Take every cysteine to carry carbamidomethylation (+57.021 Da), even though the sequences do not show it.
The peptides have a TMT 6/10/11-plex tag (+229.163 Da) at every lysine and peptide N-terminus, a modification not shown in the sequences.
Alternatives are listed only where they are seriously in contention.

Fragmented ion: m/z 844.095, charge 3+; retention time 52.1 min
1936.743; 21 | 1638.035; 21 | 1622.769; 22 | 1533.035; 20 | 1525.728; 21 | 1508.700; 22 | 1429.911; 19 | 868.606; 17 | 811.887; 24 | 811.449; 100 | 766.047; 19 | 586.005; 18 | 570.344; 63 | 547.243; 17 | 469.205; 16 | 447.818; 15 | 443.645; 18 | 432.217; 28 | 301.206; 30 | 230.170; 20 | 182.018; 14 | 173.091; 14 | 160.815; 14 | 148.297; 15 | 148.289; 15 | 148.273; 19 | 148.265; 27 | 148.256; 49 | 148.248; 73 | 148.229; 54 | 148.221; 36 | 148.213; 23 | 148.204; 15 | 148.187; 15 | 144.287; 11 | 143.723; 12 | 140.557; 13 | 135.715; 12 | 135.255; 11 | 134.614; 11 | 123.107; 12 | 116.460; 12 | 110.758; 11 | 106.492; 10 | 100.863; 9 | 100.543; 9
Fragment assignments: y4 432.217 | y5 +D 547.243 | y14 1525.728 | y15 +P 1622.769 | y15(2+) 811.887 | b1 +A 301.206 | b4 +PAT 570.344 | b7 +PSG 811.449 | y14-NH3 1508.700 | tag ion 230.170
Best match: APATPSGPPPTSDQLTHVDAEGR (0.90)
Explained intensity: 33%
Bond coverage: 7 of 22
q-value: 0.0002
Protein: Radical SAM core domain-containing protein (MOCS1, A0ABI7ZWZ7)

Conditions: The origin of the sample is Felis catus. The sample: material: kidney cortex. Proteins were subjected to digestion with trypsin. Measurements were performed with Orbitrap Fusion Lumos as the instrument.